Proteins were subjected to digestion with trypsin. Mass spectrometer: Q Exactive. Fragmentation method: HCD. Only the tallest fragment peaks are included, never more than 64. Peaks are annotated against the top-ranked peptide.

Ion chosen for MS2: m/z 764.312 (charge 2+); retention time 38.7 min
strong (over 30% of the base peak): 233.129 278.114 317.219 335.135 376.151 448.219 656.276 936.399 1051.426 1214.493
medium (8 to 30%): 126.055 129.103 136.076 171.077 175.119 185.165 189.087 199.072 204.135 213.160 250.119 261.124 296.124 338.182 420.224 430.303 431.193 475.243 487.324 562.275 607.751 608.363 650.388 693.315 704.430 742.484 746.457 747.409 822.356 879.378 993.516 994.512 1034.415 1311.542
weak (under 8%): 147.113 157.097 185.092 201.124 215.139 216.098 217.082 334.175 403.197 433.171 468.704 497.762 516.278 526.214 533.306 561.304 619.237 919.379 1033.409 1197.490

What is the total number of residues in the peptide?
A total of 13 residues.

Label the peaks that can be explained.
175.119 = y1 +R, 338.182 = y2 +Y, 475.243 = y3 +H, 562.275 = y4 +S, 693.315 = y5 +M, 822.356 = y6 +E, 879.378 = y7 +G, 936.399 = y8 +G, 468.704 = y8^2, 1051.426 = y9 +D, 526.214 = y9^2, 1214.493 = y10 +Y, 607.751 = y10^2, 1311.542 = y11 +P, 656.276 = y11^2, 217.082 = b2 +ES, 919.379 = y8-NH3, 1033.409 = y9-H2O, 199.072 = b2-H2O, 296.124 = b3-H2O, 189.087 = a2, 157.097 = SP-CO internal, 185.092 = SP internal, 233.129 = PY-CO internal, 261.124 = PY internal, 376.151 = PYD internal, 433.171 = PYDG internal, 619.237 = PYDGGE internal, 136.076 = imm Y

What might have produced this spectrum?
ESPYDGGEMSHYR, probability 0.99